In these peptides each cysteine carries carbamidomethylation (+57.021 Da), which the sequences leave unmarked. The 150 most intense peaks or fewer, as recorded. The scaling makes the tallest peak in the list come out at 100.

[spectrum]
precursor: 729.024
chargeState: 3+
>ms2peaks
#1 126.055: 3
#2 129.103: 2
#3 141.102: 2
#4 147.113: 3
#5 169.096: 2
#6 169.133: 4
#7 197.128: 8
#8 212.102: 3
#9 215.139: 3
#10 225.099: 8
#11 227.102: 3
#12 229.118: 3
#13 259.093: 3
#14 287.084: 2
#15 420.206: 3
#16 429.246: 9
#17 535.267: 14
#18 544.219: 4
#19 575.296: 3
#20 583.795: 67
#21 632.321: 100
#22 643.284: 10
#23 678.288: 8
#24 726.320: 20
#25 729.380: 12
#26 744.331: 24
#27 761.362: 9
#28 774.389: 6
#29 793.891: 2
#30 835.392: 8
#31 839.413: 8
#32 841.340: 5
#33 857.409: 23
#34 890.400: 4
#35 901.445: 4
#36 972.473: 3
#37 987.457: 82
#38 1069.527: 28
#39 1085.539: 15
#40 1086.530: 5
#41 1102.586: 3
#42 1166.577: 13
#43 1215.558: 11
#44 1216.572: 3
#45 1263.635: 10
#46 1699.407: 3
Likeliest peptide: SHGDFVTIIDLPEGEHQYK (confidence 99%)
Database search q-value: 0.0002; Observed mass: 2184.050 Da; Residues the ladder does not order: S1-H2, G3-F5, G14-E15, H16-Y18
Assigned peaks: y1+ 147.11, y4+ 575.30, y6+ 761.36, y7+ 890.40, y8+ 987.46, y10+ 1215.56, b2+ 225.10, b5+ 544.22, b6+ 643.28, b7+ 744.33, b8+ 857.41, b10+ 1085.54, y1-H2O+ 129.10, y17-NH3++ 972.47, b7-H2O+ 726.32, b8-H2O+ 839.41, b8-H2O++ 420.21, internal TI-H2O 197.13, internal TI 215.14, internal PE 227.10, internal ID 229.12, internal PEGEHQ 678.29

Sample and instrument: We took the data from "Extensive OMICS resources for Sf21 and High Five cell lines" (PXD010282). Species in the dataset: Spodoptera frugiperda and Trichoplusia ni. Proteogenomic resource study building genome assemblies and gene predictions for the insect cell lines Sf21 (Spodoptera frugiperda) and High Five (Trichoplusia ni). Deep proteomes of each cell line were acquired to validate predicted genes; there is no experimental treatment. Recorded for this sample: strain: High Five; material: cells; extract: tryptic peptides, high pH reversed-phase prefractionated; method: MaxQuant Andromeda peak list, HCD FTMS. Cleavage enzyme: trypsin. Note that fragments of known charge are reported as if singly charged.